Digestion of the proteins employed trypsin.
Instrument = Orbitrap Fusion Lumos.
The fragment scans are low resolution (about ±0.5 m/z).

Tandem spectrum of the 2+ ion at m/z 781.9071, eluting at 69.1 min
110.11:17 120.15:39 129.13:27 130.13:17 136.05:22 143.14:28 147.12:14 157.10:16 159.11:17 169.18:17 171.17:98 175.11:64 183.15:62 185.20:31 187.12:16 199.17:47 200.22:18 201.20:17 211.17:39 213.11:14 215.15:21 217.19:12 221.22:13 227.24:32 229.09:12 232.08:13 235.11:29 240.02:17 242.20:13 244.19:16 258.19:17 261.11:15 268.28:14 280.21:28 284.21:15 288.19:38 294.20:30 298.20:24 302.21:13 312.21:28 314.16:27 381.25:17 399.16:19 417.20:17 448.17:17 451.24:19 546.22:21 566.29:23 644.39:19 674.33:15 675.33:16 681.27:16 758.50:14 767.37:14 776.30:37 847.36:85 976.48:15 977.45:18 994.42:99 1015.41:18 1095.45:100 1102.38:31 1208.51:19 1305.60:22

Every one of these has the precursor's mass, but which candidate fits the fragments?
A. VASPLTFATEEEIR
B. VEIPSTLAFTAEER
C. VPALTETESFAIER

Answer: A

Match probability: 99%
Ions assigned:
175.11 y1
288.19 y2
417.20 y3
546.22 y4
675.33 y5
776.30 y6
847.36 y7
994.42 y8
1095.45 y9
1208.51 y10
1305.60 y11
171.17 b2
258.19 b3
157.10 y1-H2O
399.16 y3-H2O
240.02 b3-H2O
143.14 a2
120.15 immonium F